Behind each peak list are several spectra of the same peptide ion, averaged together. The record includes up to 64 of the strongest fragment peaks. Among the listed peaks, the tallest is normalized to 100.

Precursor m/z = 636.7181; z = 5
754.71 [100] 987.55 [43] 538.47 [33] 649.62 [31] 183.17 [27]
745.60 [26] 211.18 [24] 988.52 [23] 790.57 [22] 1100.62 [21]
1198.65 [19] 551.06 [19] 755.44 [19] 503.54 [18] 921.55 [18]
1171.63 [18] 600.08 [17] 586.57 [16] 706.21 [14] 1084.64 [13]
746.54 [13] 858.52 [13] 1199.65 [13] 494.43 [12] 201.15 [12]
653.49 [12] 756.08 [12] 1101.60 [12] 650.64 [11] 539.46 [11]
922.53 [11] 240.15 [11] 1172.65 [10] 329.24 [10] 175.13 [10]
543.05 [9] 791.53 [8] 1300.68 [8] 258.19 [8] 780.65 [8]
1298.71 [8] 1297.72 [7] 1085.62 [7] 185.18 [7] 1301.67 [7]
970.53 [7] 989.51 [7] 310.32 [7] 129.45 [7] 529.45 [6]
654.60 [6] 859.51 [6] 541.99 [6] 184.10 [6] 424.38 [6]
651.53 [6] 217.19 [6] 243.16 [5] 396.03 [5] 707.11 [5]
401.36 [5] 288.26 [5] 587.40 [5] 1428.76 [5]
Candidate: SENREELELAEQMIPLVNYMHDHLLR
Estimated confidence: very strong, 99%
Modifications: none
Chemical formula: C137H219N39O44S2
Calculated mass: 3178.5540 Da
Share of listed intensity explained: 70%
Backbone bonds with an ion: 19 of 25
Stretches of unproven order: S1-E2, N3-L7, P15-L16
Peaks accounted for: 175.13 [y1] | 288.26 [y2] | 401.36 [y3] | 201.15 [y3^2] | 538.47 [y4] | 653.49 [y5] | 790.57 [y6] | 396.03 [y6^2] | 921.55 [y7] | 1084.64 [y8] | 543.05 [y8^2] | 1198.65 [y9] | 600.08 [y9^2] | 1297.72 [y10] | 649.62 [y10^2] | 754.71 [y12^2] | 217.19 [b2] | 858.52 [b7] | 987.55 [b8] | 494.43 [b8^2] | 1100.62 [b9] | 551.06 [b9^2] | 1171.63 [b10] | 586.57 [b10^2] | 1300.68 [b11] | 1428.76 [b12] | 780.65 [b13^2] | 970.53 [b8-NH3] | 539.46 [y4+i] | 654.60 [y5+i] | 791.53 [y6+i] | 859.51 [b7+i] | 922.53 [y7+i] | 988.52 [b8+i] | 1085.62 [y8+i] | 1101.60 [b9+i] | 1172.65 [b10+i] | 1199.65 [y9+i] | 1298.71 [y10+i] | 1301.67 [b11+i]

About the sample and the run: The sample was sourced from Zea mays. Fragmentation | HCD. The fragment scans are low resolution (about ±0.5 m/z).